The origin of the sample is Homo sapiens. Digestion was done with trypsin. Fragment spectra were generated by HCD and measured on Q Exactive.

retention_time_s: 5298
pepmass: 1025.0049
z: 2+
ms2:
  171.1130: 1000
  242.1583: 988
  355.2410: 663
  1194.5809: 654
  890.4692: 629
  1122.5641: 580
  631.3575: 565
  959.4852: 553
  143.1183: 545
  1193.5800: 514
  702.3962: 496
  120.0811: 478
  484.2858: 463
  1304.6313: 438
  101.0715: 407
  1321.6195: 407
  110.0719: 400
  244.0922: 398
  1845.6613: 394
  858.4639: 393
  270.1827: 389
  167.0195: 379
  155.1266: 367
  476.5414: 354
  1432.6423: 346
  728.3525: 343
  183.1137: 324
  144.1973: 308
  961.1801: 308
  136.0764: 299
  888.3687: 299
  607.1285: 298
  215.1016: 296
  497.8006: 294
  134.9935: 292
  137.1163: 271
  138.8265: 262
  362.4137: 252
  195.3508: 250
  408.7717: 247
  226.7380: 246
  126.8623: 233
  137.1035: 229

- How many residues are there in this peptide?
  It contains 18 residues.

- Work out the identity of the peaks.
  y1 +K[+8.0142] (155.1266) | y2 +S (242.1583) | y3 +I (355.2410) | y4 +E (484.2858) | y5 +F (631.3575) | y6 +A (702.3962) | y8 +QE (959.4852) | y9 +Y (1122.5641) | y10 +A (1193.5800) | b2 +GI (171.1130) | b3 +V (270.1827) | b7 (728.3525) | y1-H2O (137.1163) | y11-NH3 (1304.6313) | a2 (143.1183) | int VD (215.1016) | int DQ (244.0922) | imm. Q (101.0715) | imm. F (120.0811) | imm. Y (136.0764) | y10 isotope (1194.5809)

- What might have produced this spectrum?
  GIVDQSQQAYQEAFEISK[+8.0142]
Confidence in the match: 99%